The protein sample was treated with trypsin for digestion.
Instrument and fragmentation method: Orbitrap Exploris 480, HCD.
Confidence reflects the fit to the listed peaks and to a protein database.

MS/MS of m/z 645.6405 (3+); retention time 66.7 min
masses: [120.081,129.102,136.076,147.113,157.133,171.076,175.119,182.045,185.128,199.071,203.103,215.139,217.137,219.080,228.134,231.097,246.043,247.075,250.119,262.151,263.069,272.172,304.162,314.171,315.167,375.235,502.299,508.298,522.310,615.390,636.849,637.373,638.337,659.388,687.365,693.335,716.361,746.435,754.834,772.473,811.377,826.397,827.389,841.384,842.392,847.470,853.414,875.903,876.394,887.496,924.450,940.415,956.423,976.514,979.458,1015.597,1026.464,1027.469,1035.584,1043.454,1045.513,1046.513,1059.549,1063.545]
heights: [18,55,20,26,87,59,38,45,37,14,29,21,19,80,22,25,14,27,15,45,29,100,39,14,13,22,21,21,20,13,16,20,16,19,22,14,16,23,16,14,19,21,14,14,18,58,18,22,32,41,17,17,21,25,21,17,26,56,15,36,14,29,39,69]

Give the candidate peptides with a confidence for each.
AIEIEEYYAHTPVDER - 99%

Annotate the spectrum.
136.08: immonium Y, 157.13: a2, 175.12: y1, 185.13: b2, 304.16: y2, 314.17: b3, 716.36: y6, 754.83: y12²⁺, 811.38: y13²⁺, 853.41: y7, 875.90: y14²⁺, 924.45: y8
Probably mixed in: GGISETMLNQIK (2+, m/z 645.84): 147.11: y1, 228.13: b3, 315.17: b4, 502.30: y4, 847.47: y7, 976.51: y8, 1063.55: y9